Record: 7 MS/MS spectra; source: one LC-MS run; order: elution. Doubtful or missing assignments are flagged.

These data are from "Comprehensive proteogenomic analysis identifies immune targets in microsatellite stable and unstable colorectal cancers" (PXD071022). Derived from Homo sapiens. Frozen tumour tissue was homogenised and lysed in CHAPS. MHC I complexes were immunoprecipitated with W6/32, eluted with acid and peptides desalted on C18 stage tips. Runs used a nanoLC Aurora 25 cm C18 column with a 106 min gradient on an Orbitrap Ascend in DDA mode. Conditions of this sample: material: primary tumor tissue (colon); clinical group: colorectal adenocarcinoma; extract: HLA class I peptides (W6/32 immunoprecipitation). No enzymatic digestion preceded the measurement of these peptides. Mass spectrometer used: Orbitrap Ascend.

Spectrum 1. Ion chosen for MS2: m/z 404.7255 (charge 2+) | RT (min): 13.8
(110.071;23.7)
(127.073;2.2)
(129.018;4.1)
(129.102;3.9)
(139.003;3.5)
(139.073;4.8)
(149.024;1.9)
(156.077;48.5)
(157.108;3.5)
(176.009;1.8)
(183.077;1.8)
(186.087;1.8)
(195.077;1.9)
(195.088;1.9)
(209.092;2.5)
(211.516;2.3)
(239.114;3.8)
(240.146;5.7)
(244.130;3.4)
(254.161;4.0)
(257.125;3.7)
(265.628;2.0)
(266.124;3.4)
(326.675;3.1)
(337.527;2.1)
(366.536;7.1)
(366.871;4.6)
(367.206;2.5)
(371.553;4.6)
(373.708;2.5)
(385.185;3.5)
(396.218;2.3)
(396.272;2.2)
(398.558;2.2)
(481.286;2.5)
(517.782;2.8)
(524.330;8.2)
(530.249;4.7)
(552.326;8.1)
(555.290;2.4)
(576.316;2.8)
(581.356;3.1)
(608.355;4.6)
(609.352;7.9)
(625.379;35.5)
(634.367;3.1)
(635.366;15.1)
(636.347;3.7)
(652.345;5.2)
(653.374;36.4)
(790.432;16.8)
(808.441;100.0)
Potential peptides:
* RPGIGATH, probability 0.99
Error: +1.6 ppm
Bond coverage: 6 of 7
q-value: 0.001
What each peak is:
imm(H)	110.071
y1	156.077
y2-H2O	239.114
b2	254.161
y2	257.125
y7++	326.675
y4	385.185
b5	481.286
a6	524.330
b6	552.326
y6	555.290
a7	625.379
b7-H2O	635.366
b7-NH3	636.347
y7	652.345
b7	653.374
precursor	808.441

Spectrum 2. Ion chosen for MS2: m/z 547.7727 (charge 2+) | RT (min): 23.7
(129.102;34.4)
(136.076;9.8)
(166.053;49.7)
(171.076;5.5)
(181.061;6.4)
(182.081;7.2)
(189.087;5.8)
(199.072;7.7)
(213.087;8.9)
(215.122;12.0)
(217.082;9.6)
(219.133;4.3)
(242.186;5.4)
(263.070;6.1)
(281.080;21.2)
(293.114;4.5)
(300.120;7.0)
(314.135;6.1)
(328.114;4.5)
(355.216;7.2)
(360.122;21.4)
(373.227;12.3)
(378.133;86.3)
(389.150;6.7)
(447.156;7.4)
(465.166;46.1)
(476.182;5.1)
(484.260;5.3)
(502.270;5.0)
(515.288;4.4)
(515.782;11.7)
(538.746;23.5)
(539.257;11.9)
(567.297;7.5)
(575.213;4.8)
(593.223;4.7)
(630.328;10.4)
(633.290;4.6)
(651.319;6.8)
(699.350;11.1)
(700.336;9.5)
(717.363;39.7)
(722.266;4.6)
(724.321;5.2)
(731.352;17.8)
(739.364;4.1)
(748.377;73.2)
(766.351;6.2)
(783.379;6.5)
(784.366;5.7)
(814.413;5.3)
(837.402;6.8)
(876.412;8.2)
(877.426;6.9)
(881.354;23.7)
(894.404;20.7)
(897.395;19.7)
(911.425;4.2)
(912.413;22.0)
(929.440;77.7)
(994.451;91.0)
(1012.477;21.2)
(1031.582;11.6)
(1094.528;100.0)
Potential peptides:
* KEIM[+15.9949]DDKSL, probability 0.40
What each peak is:
y2	219.133
precursor-NH3++	539.257
b5	633.290
y6	724.321
y7	837.402
b7	876.412
Probably co-isolated: KIMEQSPDM[+15.9949], 2+, precursor 547.75. Ions: y1 166.053, b2 242.186, y2 281.080, b3 373.227, y3 378.133, y4 465.166, b4 502.270, y5 593.223, b5 630.328, b6 717.363, y6 722.266, b7 814.413, b8 929.440

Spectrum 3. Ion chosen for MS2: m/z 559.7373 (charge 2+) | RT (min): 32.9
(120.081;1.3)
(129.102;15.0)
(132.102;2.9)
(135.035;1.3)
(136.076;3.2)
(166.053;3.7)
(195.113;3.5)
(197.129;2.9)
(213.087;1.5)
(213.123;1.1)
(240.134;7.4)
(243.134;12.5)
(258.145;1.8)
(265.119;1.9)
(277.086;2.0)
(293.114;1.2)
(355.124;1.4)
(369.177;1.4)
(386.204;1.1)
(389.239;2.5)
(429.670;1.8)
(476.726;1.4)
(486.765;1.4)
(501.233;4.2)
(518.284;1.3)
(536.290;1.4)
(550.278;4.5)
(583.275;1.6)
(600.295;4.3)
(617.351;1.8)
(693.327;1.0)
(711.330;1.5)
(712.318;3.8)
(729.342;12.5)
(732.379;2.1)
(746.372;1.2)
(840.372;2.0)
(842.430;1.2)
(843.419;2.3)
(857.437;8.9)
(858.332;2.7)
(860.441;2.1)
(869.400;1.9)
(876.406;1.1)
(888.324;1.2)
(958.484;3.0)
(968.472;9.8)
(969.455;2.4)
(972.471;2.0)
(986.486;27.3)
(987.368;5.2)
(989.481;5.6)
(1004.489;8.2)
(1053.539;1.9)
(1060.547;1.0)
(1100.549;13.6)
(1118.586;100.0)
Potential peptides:
* IEHM[+15.9949]ESDEL, probability 0.90
Error: +0.3 ppm
Bond coverage: 3 of 8
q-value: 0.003
What each peak is:
y1	132.102
b2	243.134
b7++	429.670
b7	858.332
b8	987.368
Probably co-isolated: KEQDVEKEL, 2+, precursor 559.29. Ions: b2 258.145, b3 386.204, y3 389.239, b4 501.233, y4 518.284, b5 600.295, y5 617.351, b6 729.342, y6 732.379, b7 857.437, y7 860.441, y8 989.481

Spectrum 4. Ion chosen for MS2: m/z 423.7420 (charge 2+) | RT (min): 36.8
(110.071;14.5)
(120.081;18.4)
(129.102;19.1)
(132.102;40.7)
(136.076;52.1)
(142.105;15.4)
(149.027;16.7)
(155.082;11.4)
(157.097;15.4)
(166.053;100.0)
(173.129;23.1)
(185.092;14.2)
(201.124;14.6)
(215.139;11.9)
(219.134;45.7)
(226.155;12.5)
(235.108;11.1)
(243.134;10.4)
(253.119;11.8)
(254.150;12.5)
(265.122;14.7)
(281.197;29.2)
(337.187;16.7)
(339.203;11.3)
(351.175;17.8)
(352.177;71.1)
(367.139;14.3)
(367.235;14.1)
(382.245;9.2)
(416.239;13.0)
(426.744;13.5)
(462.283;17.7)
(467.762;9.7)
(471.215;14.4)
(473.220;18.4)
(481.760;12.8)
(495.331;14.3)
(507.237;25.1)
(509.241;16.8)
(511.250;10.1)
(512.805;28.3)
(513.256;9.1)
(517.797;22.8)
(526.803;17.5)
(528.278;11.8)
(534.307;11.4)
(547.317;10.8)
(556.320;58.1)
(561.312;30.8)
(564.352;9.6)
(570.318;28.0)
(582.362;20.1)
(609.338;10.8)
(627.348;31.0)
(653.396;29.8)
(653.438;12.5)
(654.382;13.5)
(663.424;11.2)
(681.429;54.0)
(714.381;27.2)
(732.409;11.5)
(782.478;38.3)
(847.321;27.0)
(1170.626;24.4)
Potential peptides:
* KPGVISVM[+15.9949], probability 0.99
Error: +1.6 ppm
Bond coverage: 5 of 7
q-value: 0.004
What each peak is:
y1	166.053
y2-CH4SO	201.124
b2	226.155
y2	265.122
b4	382.245
b5	495.331
b6-H2O	564.352
b6	582.362
a7	653.438
y7-CH4SO	654.382
b7-H2O	663.424
b7	681.429

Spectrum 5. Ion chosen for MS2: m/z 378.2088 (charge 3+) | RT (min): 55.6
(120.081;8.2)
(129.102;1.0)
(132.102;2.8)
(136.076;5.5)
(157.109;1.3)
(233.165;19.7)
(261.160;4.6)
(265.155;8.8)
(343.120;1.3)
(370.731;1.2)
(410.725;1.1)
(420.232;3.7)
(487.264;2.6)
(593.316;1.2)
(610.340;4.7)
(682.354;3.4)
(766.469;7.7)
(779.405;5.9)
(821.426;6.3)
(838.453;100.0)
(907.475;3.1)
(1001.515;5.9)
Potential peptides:
* RPAERLDYL, probability 0.90
Error: +0.8 ppm
Bond coverage: 3 of 8
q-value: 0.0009
What each peak is:
y1	132.102
imm(Y)	136.076
b7-H2O++	410.725
b5-NH3	593.316
b5	610.340
PAERLD internal	682.354
b7-NH3	821.426
b7	838.453
b8	1001.515

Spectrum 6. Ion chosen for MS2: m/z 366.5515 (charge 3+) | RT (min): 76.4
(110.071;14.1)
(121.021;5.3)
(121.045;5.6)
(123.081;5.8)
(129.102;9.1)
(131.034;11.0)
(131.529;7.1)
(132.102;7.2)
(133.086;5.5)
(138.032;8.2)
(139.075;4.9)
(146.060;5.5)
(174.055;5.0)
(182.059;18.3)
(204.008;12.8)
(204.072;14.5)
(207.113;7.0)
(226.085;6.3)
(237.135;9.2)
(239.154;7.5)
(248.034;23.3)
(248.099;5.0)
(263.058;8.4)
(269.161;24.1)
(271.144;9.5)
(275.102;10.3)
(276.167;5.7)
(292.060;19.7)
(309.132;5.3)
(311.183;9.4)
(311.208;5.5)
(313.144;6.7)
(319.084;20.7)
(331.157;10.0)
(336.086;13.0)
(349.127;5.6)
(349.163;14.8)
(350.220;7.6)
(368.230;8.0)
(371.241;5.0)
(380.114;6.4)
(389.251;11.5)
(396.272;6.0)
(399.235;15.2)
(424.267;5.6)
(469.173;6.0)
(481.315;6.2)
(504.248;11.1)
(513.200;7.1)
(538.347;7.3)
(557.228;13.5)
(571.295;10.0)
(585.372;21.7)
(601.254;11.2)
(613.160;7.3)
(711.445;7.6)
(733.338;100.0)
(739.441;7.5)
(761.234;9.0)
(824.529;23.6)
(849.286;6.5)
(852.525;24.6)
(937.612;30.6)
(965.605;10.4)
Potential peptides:
* KVM[+15.9949]ELLVHL, probability 0.90
Error: +1.1 ppm
Bond coverage: 5 of 8
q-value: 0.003
What each peak is:
imm(H)	110.071
y1	132.102
y2	269.161
b3-CH4SO	311.208
y3-H2O	350.220
y3	368.230
y4	481.315
b4	504.248

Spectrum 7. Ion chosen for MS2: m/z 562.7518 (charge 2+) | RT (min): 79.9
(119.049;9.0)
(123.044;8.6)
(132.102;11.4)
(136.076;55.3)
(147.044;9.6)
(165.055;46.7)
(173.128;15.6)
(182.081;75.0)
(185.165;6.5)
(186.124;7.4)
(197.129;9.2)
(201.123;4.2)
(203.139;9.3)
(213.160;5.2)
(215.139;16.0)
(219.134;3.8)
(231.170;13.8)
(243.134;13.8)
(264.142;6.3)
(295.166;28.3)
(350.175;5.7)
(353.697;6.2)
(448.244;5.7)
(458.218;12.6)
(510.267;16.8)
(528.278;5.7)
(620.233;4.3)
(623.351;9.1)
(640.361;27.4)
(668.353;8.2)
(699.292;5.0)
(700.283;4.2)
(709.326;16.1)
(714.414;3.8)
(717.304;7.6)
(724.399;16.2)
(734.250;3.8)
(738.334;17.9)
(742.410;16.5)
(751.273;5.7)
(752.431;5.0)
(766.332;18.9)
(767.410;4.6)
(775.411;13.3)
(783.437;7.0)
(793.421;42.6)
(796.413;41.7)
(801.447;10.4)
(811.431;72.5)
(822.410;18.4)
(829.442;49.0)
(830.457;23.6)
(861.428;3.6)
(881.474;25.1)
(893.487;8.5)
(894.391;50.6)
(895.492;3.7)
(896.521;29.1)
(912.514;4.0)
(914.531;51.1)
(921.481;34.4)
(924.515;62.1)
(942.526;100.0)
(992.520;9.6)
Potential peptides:
* TEM[+15.9949]QNMIEL, probability 0.85
* TEMQNM[+15.9949]IEL, probability 0.05
Error: +0.1 ppm
Bond coverage: 4 of 8
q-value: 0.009
What each peak is, taking the likeliest candidate:
y1	132.102
y2-H2O	243.134
b5	620.233
b6-NH3	734.250
b6	751.273
y7	894.391
Probably co-isolated: ELERLTSLY, 2+, precursor 562.30. Ions: y1 182.081, y2 295.166, b4 528.278, b6 742.410, y6 752.431, b7 829.442, y7 881.474, b8 942.526